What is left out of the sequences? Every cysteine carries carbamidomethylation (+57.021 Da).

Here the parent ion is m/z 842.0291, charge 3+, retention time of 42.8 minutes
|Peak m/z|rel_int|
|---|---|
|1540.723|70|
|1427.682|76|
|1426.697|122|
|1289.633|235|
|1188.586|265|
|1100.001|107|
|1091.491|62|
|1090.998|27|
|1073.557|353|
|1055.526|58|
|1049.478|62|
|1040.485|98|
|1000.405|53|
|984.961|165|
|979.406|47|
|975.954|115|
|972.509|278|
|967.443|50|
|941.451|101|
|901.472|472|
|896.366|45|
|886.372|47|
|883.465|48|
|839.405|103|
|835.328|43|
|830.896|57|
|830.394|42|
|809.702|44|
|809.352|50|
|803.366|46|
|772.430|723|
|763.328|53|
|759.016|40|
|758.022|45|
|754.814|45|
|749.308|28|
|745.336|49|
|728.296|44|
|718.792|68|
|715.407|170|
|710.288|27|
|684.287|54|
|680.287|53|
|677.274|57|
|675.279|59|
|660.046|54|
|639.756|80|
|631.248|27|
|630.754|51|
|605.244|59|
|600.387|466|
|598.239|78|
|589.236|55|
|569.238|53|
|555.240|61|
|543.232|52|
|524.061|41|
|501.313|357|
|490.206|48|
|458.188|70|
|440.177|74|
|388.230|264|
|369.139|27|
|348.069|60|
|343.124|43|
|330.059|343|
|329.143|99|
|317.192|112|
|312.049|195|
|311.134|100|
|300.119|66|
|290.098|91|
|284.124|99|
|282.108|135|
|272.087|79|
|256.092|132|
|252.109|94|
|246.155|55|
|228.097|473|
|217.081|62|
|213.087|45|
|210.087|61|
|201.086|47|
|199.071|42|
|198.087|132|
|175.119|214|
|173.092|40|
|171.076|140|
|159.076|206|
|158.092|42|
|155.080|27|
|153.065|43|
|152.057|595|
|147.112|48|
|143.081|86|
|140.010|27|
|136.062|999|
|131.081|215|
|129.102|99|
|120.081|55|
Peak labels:
y8: 772.43
b3-H3PO4: 228.10
y9: 901.47
y6: 600.39
y5: 501.31
y11: 1073.56
y10: 972.51
y12: 1188.59
y4: 388.23
y13: 1289.63
a2: 131.08
y1: 175.12
b2: 159.08
y7: 715.41
y19 2+: 984.96
y14: 1426.70
y19-H2O 2+: 975.95
y3: 317.19
y21 2+: 1100.00
y16 2+: 839.41
y18 2+: 941.45
b4-H3PO4: 329.14
y20-H2O 2+: 1040.49
internal HN: 252.11
internal AA: 143.08
b5-H3PO4: 458.19
y15: 1540.72
y21-NH3 2+: 1091.49
y20 2+: 1049.48
internal ES: 217.08
y16-H2O 2+ isotope: 830.90
b13-H3PO4 2+: 677.27
y2: 246.16
imm(F): 120.08
b11-H3PO4 2+: 569.24
b10-H3PO4: 1000.41
y9-H2O: 883.47
b9-H3PO4: 886.37
internal AE: 201.09
y16-H2O 2+: 830.39
internal ES-H2O: 199.07
y1-NH3: 158.09
internal TA: 173.09
b8-H3PO4: 749.31
internal TA-H2O: 155.08
Rank 1: SAS[Phospho]TESGFHNHTDTAEGDVLAAAR, likely; alternatively SAST[Phospho]ESGFHNHTDTAEGDVLAAAR, unlikely; alternatively S[Phospho]ASTESGFHNHTDTAEGDVLAAAR, unlikely; alternatively SASTES[Phospho]GFHNHTDTAEGDVLAAAR, unlikely
Source protein: Amyloid-beta A4 precursor protein-binding family A member 1 (Apba1, B2RUJ5)
Residues: 82-105
Protein's organism: Mus musculus

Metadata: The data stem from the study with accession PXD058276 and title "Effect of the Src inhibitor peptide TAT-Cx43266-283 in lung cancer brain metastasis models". Source species: Mus musculus. Peptides were generated by digestion with trypsin. Source instrument: Q Exactive.